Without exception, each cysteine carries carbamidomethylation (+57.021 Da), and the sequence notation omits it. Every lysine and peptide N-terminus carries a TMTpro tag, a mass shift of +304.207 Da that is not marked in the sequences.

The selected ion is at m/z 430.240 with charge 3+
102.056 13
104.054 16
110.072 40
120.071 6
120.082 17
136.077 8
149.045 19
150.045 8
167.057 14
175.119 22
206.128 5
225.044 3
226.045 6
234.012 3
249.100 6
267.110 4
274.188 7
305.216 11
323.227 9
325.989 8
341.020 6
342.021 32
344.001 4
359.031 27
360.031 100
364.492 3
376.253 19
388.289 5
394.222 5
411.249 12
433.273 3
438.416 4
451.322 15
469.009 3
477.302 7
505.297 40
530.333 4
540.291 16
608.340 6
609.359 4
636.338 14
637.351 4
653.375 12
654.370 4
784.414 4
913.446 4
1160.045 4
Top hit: AEMLEHVR
Posterior probability: 99%
Could also be: none found
PTMs: only the fixed ones
Formula: C49[13C]7H94N14[15N]2O16S
Monoisotopic mass: 1287.6930 Da
Protein match: Activity-regulated cytoskeleton-associated protein (Arc, Q9WV31)
Protein positions: 36-43
Assigned peaks:
mz,ion
102.056,E immonium
104.054,M immonium
110.072,H immonium
175.119,y1
206.128,y3++
274.188,y2
305.216,cleaved tag
376.253,b1
394.222,y3-NH3
411.249,y3
477.302,a2
505.297,b2
540.291,y4
608.340,a3
636.338,b3
653.375,y5
784.414,y6

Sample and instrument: Sample: Mus musculus. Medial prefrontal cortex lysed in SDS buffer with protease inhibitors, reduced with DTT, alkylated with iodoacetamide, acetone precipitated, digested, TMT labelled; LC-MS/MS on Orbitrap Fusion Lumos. Sample conditions: material: medial prefrontal cortex. Proteins were subjected to digestion with trypsin. These spectra were measured on Orbitrap Fusion Lumos.